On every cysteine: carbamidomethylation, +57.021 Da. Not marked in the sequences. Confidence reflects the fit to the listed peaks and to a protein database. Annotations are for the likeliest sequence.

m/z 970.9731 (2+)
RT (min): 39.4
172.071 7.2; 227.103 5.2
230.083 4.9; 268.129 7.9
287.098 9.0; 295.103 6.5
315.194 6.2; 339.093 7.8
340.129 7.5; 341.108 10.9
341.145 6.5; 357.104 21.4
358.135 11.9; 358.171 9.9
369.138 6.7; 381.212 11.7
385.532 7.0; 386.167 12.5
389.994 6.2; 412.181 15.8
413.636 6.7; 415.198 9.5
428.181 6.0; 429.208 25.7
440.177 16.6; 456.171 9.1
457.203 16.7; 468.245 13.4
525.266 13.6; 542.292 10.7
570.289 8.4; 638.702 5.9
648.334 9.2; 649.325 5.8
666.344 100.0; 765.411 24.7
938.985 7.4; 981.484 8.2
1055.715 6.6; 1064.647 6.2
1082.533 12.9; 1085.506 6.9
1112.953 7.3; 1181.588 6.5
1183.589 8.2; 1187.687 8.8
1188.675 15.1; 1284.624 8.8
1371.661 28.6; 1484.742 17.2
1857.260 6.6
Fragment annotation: y3 381.21; y4 468.25; y6 666.34; y7 765.41; y9 981.48; y10 1082.53; y11 1183.59; y12 1284.62; y13 1371.66; y14 1484.74; b4 358.14; b5 457.20; b6 570.29; y6-18 648.33; b4-18 340.13; b4-17 341.11; b5-17 440.18; a5 429.21; a6 542.29; int. GN 172.07; int. DGN 287.10; int. DGNV 386.17
Possible peptides:
  ADGNVISTTTTDVPTSFSK | near certain, 99%
Modified residues: none | Elemental formula: C82H133N21O33 | Calculated monoisotopic mass: 1939.9375 Da | Measured neutral mass: 1939.932 Da | Peptide ends: one end was not made by the enzyme

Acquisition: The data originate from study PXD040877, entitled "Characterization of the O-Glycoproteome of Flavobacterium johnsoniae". The sample was obtained from Flavobacterium johnsoniae UW101. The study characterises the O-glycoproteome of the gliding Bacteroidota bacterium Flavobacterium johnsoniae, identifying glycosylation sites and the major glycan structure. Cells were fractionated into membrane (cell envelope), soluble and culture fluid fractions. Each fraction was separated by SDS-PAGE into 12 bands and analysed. Sample details: strain: UW101; extract: SDS-PAGE gel bands, trypsin digest. The protein sample was treated with trypsin for digestion. Measurements were performed with Orbitrap Fusion Lumos as the instrument.